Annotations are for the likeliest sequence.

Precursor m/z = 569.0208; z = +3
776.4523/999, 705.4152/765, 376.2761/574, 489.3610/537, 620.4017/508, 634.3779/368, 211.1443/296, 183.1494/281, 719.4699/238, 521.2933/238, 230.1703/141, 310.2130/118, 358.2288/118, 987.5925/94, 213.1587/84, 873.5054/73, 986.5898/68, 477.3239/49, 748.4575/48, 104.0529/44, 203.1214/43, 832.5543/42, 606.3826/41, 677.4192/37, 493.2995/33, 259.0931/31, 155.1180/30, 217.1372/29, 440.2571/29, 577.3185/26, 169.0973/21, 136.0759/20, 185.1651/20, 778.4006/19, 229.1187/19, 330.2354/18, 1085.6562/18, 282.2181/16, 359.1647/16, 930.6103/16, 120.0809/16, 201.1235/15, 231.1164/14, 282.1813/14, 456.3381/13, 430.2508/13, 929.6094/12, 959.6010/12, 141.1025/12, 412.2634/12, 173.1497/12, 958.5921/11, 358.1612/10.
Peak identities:
immonium M 104.0529
immonium Y 136.0759
int. AP-CO 141.1025
int. AP 169.0973
int. PL-CO 183.1494
int. LV-CO 185.1651
int. VM-CO 203.1214
int. PL 211.1443
int. LV 213.1587
whole tag 230.1703
int. VM 231.1164
int. APL 282.1813
int. PLV 310.2130
a1+ 330.2354
b1+ 358.2288
y1+ 376.2761
y2+ 489.3610
a2+ 493.2995
b2+ 521.2933
a3+ 606.3826
y3+ 620.4017
b3+ 634.3779
a4+ 677.4192
b4+ 705.4152
y4+ 719.4699
a5+ 748.4575
b5+ 776.4523
y5+ 832.5543
b6+ 873.5054
y6+ 929.6094
a7+ 958.5921
a7+ 13C 959.6010
b7+ 986.5898
b8+ 1085.6562
Candidate: [TMT6plex]-QYLAAPLVMLK[TMT6plex]
Confidence: 99%
Modifications: a TMT 6/10/11-plex tag on the N-terminus and a TMT 6/10/11-plex tag on K11; Calculated mass: 1704.0414 Da; Share of listed intensity explained: 93%; Cleavages seen: 10 of 10; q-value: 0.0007; From protein: Polyunsaturated fatty acid lipoxygenase ALOX12 (ALOX12, P18054); Residues: 294-304; Measured neutral mass: 1704.041 Da; Stretches of unproven order: none

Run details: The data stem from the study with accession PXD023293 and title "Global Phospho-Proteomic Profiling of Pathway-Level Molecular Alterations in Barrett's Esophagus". The sample derives from Homo sapiens. Proteolysis: trypsin. Note that the instrument was Q Exactive HF-X. Processing: isotope clusters collapsed and converted to charge 1; other peaks left as measured.